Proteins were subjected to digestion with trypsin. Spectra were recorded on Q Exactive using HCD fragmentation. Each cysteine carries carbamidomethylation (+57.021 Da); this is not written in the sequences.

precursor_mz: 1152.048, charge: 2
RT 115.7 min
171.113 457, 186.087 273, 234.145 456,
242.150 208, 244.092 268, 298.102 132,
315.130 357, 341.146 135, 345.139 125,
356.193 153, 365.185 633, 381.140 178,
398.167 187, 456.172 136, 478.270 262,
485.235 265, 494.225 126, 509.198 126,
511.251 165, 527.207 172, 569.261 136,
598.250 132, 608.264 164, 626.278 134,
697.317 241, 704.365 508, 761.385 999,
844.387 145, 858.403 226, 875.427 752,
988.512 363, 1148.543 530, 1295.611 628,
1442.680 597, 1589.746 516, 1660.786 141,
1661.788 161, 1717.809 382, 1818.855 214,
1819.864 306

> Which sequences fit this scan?
AVANETGAFFFCINGPEIMSK
Match confidence: high

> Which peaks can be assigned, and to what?
234.145 = y2, 365.185 = y3, 478.270 = y4, 704.365 = y6, 761.385 = y7, 875.427 = y8, 988.512 = y9, 1148.543 = y10, 1295.611 = y11, 1442.680 = y12, 1589.746 = y13, 1660.786 = y14, 1717.809 = y15, 1818.855 = y16, 171.113 = b2, 242.150 = b3, 356.193 = b4, 485.235 = b5, 858.403 = y8-17, 569.261 = b6-17, 626.278 = b7-17, 697.317 = b8-17, 844.387 = b9-17, 186.087 = int(AN), 244.092 = int(NE), 315.130 = int(ANE), 345.139 = int(NET), 398.167 = int(NGPE), 1661.788 = y14 M+1, 1819.864 = y16 M+1

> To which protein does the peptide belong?
Cell division control protein 48 homolog A (CDC48A, P54609), residues 260 to 280 (shared; other genes: 7).

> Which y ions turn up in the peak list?
y2, y3, y4, y6, y7, y8, y9, y10, y11, y12, y13, y14, y15 and y16.

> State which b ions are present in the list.
b2, b3, b4 and b5.

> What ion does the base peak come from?
At m/z 761.385: y7, corresponding to the last 7 residues (GPEIMSK), charge 1+.